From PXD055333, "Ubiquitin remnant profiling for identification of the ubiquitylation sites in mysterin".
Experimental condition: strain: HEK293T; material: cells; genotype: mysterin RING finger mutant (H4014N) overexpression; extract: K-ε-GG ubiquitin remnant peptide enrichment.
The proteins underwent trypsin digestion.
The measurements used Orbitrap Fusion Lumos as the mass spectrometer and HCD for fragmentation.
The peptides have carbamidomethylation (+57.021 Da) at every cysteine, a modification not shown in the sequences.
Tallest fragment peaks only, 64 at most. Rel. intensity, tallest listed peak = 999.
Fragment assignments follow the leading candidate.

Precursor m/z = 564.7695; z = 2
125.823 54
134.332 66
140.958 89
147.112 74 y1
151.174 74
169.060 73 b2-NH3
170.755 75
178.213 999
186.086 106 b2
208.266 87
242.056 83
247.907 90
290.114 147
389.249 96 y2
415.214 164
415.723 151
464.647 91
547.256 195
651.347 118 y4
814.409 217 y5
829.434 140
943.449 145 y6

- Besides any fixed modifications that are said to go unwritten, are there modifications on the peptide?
  Yes, modified as follows: a diglycine remnant of ubiquitin on K7.

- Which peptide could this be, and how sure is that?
  * ANEYDFK(+114.04)K (confident)